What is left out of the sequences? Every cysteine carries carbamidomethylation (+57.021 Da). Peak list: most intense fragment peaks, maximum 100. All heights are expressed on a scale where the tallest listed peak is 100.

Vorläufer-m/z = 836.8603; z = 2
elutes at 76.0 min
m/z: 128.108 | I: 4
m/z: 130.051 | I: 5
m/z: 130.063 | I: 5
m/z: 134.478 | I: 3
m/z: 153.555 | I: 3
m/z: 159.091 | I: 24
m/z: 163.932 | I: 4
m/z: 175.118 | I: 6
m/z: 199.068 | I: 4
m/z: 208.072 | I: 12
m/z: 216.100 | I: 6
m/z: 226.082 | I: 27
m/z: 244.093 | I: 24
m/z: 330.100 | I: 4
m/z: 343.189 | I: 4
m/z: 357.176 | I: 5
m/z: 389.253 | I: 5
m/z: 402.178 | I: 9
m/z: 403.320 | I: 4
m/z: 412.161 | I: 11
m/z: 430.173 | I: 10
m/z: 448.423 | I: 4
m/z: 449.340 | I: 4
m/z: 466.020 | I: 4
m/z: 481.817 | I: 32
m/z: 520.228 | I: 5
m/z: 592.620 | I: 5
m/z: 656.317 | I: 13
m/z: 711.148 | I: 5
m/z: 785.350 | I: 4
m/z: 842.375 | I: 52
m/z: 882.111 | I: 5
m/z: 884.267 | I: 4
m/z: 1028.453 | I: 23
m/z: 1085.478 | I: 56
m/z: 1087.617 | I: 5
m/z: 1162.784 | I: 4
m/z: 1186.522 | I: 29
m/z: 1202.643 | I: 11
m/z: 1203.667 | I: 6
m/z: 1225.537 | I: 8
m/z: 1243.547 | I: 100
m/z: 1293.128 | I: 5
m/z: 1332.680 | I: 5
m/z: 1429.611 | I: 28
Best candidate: [Acetyl]-NSWGTGWGENGYFR - 99%
Formula: C76H97N21O23; Monoisotopic mass: 1671.7066 Da; Mass error: -0.3 ppm; Bond coverage: 9 of 13; Source protein: Dipeptidyl peptidase 1 (CTSC, P53634); Protein positions: 427-440
Identified fragments:
imm(W): 159.091
y1: 175.118
a2: 216.100
b2-H2O: 226.082
b2: 244.093
a3: 402.178
b3-H2O: 412.161
b3: 430.173
y5: 656.317
y6: 785.350
y7: 842.375
y8: 1028.453
y9: 1085.478
y10: 1186.522
y11-H2O: 1225.537
y11: 1243.547
y12: 1429.611

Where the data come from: Sample organism: Homo sapiens. The digesting enzyme was trypsin. Fragmentation was carried out by HCD.